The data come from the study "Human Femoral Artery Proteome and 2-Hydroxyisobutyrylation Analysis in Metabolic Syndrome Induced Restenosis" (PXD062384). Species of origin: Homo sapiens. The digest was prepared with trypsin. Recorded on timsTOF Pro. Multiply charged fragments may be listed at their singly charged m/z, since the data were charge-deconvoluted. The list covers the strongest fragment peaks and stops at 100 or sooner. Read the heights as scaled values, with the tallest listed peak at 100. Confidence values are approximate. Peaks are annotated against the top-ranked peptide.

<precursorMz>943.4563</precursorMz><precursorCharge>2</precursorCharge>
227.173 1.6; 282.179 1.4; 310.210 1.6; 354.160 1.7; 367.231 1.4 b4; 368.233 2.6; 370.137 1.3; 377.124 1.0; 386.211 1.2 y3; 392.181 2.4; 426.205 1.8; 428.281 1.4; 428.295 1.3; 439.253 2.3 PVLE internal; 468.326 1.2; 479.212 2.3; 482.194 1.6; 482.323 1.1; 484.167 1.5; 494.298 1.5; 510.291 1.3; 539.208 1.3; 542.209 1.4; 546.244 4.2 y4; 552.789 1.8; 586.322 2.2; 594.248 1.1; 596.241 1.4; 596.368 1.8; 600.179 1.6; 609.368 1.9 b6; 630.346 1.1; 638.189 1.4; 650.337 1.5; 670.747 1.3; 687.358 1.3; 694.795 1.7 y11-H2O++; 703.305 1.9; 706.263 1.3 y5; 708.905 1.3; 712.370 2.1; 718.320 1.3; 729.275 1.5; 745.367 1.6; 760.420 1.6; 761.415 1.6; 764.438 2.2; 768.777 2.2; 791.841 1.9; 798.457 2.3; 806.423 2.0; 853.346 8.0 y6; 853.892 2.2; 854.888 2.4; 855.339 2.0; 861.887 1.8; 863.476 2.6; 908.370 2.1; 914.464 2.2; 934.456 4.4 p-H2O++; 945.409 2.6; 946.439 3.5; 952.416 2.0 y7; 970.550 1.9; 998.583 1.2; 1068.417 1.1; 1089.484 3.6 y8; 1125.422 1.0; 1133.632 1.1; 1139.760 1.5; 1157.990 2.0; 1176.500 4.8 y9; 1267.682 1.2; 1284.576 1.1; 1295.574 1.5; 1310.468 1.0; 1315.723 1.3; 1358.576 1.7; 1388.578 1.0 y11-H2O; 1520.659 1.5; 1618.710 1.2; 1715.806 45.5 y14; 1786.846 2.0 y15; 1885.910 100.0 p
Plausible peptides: {"VAPVLETSHVFC(cam)C(cam)PNR": "99%"}
Precursor mass error: +0.3 ppm; Explained intensity: 62%; Bond coverage: 11 of 15; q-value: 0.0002; Source protein: Elongator complex protein 2 (ELP2, Q6IA86); Protein positions: 2-17; Organism: Homo sapiens; Observed mass: 1884.898 Da; Order not fixed by the main ion series: P3-V4, L5-E6, P14-R16